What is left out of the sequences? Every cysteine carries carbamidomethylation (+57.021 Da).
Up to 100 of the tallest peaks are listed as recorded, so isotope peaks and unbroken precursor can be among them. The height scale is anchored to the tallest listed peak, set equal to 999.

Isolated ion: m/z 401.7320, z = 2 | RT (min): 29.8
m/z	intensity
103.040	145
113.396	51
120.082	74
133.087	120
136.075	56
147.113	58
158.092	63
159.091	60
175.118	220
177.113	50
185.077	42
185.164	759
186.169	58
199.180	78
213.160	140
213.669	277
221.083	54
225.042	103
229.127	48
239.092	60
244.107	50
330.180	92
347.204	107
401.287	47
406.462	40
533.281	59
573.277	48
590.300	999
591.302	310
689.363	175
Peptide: LVGWTAR (confidence 0.99)
PTMs: none
Chemical formula: C37H59N11O9
Theoretical neutral mass: 801.4497 Da
Mass error: -0.3 ppm
Explained intensity: 72%
Stretches of unproven order: T5-A6
Peaks accounted for: y1 = 175.118, y3 = 347.204, y4 = 533.281, y5 = 590.300, y6 = 689.363, b2 = 213.160, y1-NH3 = 158.092, y2-NH3 = 229.127, y3-NH3 = 330.180, y5-NH3 = 573.277, a2 = 185.164, int GW = 244.107, imm W = 159.091, a2 iso1 = 186.169, y5 iso1 = 591.302

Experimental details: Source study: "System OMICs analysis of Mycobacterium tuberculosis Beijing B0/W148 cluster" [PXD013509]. Derived from Mycobacterium tuberculosis. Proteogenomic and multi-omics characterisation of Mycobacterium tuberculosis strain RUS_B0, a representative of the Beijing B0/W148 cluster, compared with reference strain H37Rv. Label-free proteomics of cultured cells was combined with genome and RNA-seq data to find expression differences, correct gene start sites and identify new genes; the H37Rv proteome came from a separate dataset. Sample conditions: material: cells; medium: Middlebrook 7H9 with OADC; extract: whole-cell lysate, in-gel trypsin digest. Enzyme: trypsin. Acquisition instrument: Q Exactive.